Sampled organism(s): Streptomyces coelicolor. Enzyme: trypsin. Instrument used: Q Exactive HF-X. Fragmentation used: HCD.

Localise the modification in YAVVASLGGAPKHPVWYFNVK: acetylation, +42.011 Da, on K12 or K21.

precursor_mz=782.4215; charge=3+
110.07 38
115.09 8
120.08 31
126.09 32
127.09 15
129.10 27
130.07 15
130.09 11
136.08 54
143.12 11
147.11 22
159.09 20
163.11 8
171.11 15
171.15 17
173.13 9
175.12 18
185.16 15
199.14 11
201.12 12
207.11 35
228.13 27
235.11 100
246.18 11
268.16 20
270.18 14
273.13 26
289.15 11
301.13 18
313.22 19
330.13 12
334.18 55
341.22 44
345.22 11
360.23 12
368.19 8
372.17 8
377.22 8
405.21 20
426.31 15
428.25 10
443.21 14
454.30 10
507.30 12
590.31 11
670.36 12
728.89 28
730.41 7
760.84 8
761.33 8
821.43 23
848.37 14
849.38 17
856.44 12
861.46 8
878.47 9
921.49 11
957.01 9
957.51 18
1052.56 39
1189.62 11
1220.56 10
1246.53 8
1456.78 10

The ion evidence from y1 at 147.11, y4 at 507.30 and y8 at 1052.56 matches a modified K12 and not a modification on K21. Position of the modification: K12. Written out: YAVVASLGGAPK[+42.0106]HPVWYFNVK.

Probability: 99%
Fragment matches:
- y1, 147.11
- y2, 246.18
- y3, 360.23
- y4, 507.30
- y5, 670.36
- y6, 856.44
- y8, 1052.56
- y9, 1189.62
- y11, 1456.78
- y11^2+, 728.89
- y14^2+, 821.43
- y16^2+, 921.49
- y17^2+, 957.01
- b2, 235.11
- b3, 334.18
- y1-H2O, 129.10
- y1-NH3, 130.09
- a2, 207.11
- internal AV, 171.11
- internal VV-CO, 171.15
- internal SL-CO, 173.13
- internal VV, 199.14
- internal SL, 201.12
- internal LGG, 228.13
- internal PK[+42.0106], 268.16
- internal AVV, 270.18
- internal AVVA, 341.22
- imm(H), 110.07
- imm(F), 120.08
- imm(K(ac)-NH3), 126.09
- imm(Y), 136.08
- imm(K(ac)), 143.12
- imm(W), 159.09
- y17^2+ isotope, 957.51